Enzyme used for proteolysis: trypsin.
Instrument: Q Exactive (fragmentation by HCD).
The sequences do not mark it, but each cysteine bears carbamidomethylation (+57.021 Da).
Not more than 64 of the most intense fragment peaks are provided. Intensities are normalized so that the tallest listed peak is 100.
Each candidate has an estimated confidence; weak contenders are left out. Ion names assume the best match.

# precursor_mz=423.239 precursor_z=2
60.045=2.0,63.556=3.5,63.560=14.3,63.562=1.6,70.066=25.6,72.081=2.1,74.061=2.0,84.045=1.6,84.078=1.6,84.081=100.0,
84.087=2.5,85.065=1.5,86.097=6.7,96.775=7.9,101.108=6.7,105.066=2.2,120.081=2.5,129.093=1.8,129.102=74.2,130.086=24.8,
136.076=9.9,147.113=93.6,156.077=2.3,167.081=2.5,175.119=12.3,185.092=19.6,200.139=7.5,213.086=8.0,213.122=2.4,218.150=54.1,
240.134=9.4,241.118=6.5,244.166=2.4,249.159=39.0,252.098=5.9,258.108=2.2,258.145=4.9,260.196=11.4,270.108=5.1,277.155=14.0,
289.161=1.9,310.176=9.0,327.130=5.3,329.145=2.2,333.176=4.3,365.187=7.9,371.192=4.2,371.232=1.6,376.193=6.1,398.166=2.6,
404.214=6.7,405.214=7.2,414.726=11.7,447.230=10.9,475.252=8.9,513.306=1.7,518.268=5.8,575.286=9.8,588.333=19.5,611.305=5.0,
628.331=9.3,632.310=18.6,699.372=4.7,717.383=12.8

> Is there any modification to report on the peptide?
No, none.

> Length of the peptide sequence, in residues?
The peptide is 8 residues long.

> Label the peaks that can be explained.
imm. K-17 at 84.08, y1 at 147.11, y1-18 at 129.10, y2 at 218.15, y1-17 at 130.09, y6 at 588.33, y7 at 717.38, precursor-17^2 at 414.73, b2-18 at 240.13, b6 at 628.33, y5 at 475.25, y2-18 at 200.14, imm. L/I at 86.10, a1 at 101.11, y4 at 404.21, b2-17 at 241.12, b6-17 at 611.31, b2 at 258.15, b7 at 699.37, y3 at 333.18, internal-LAAD at 371.19, b4-17^2 at 213.12, internal-AADA at 329.15, internal-AAD at 258.11, b5 at 513.31, imm. E-18 at 84.05, b3 at 371.23

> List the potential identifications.
  KELAADAK, probability 99%
Probable second peptide in the scan: DPGGAASGGR [z=2] - y1 at 175.12, b2 at 213.09, b3 at 270.11, y3 at 289.16, b4 at 327.13, y4 at 376.19, b5 at 398.17, y5 at 447.23, y6 at 518.27, y7 at 575.29, y8 at 632.31